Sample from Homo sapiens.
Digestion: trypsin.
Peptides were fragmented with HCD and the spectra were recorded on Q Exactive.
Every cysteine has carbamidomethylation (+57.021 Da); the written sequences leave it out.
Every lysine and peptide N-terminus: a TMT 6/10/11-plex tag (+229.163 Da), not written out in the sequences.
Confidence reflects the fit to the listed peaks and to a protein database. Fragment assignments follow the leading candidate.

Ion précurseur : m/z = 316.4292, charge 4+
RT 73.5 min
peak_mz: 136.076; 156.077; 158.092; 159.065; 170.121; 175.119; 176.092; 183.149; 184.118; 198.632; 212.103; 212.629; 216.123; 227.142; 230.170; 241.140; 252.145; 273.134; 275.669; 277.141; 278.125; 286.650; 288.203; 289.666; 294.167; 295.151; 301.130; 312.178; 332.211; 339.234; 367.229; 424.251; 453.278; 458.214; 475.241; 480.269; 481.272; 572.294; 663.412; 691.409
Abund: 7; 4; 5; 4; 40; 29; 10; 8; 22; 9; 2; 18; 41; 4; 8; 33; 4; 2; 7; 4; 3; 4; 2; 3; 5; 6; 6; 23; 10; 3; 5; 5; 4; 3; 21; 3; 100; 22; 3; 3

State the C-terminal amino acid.
Arginine, symbol R.

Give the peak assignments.
y1	175.119
y2	312.178
y3	475.241
y4	572.294
y4++	286.650
b1	367.229
b1++	184.118
b2	424.251
b2++	212.629
b3	481.272
b3++	241.140
b4++	289.666
b5	691.409
y1-NH3	158.092
y2-H2O	294.167
y2-NH3	295.151
y3-NH3	458.214
a1	339.234
a3	453.278
a5	663.412
internal-GGP	212.103
internal-YH-CO	273.134
internal-YH	301.130
immonium Y	136.076
whole tag	230.170

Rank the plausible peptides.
{"HGGPLPYHR": "very high"}

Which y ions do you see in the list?
y1, y2, y3 and y4.

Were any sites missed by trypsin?
There are none.